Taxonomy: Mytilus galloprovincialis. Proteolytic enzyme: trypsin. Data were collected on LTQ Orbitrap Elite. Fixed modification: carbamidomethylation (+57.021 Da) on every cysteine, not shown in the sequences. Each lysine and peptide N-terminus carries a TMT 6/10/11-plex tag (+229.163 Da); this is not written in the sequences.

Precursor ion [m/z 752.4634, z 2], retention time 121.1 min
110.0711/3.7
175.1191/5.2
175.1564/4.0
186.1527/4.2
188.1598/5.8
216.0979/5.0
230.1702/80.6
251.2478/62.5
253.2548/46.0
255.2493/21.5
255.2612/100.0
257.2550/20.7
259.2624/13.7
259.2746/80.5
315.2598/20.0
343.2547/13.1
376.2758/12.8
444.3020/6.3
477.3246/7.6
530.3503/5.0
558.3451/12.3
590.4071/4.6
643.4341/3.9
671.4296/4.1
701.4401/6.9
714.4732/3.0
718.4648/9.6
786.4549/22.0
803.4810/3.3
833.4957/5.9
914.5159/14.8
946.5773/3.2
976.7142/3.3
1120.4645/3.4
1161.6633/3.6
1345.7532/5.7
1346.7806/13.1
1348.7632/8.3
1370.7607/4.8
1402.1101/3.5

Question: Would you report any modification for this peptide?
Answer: No reportable modification.

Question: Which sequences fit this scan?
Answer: ITNLDQLTK
Posterior probability: 0.99

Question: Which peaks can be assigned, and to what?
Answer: 230.17 (whole tag), 786.45 (b5), 315.26 (a1), 914.52 (b6), 343.25 (b1), 376.28 (y1), 558.35 (b3), 718.46 (y4), 477.32 (y2), 701.44 (y4-NH3), 444.30 (b2), 833.50 (y5), 530.35 (a3), 590.41 (y3), 671.43 (b4), 643.43 (a4), 1161.66 (y8), 946.58 (y6)

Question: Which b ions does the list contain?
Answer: b1, b2, b3, b4, b5 and b6.

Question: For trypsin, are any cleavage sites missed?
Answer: Zero missed sites.

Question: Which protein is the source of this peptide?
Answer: Protein phosphatase 1 regulatory subunit 7 (MGAL_10B039759, A0A8B6H4S7), residues 43 to 51.

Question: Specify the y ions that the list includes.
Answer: y1, y2, y3, y4, y5, y6 and y8.